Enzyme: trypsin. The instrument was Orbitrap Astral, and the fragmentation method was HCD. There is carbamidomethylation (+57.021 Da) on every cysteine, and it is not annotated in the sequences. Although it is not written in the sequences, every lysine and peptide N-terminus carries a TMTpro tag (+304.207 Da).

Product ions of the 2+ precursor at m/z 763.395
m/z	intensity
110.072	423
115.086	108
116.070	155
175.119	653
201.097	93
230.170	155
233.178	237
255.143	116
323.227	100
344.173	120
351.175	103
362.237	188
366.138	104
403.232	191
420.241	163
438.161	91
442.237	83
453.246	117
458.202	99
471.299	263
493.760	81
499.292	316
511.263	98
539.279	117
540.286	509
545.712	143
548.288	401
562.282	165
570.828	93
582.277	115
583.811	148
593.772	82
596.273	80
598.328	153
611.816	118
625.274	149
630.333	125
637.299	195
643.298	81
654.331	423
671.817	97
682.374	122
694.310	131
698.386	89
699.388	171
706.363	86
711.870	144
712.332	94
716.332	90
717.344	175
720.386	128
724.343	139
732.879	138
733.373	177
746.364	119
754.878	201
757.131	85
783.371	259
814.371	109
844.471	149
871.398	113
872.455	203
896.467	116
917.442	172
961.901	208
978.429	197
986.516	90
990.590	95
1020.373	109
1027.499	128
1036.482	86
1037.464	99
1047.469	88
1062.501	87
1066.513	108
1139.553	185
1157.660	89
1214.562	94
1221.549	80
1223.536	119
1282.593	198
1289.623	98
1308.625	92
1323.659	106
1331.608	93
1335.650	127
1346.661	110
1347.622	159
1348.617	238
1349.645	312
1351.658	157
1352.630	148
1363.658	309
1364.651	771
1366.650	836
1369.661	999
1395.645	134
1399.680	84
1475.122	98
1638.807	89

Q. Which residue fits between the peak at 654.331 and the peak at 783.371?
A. Gap of 129.040 observed, consistent with residue mass 129.043 for glutamate (E).

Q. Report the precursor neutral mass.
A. 1524.775 Da, calculated as (m/z − 1.00728) × 2.

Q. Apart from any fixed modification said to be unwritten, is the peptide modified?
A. No, none.

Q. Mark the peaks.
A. 175.119 = y1, 403.232 = y3, 540.286 = y4, 654.331 = y5, 783.371 = y6, 896.467 = y7, 1027.499 = y8, 362.237 = b1, 499.292 = b2, 630.333 = b3, 872.455 = b5, 986.516 = b6, 493.760 = b6++, 562.282 = b7++, 611.816 = b8++, 1351.658 = b9, 637.299 = y5-NH3, 471.299 = a2, 754.878 = precursor-NH3++, 351.175 = int NHV, 110.072 = H immonium

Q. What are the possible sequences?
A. GHMLENHVER
ID confidence: 0.99

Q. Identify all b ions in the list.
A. b1, b2, b3, b5, b6, b7, b8 and b9.

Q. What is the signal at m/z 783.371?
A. m/z 783.371, ion y6, the last 6 residues (ENHVER), charge 1+.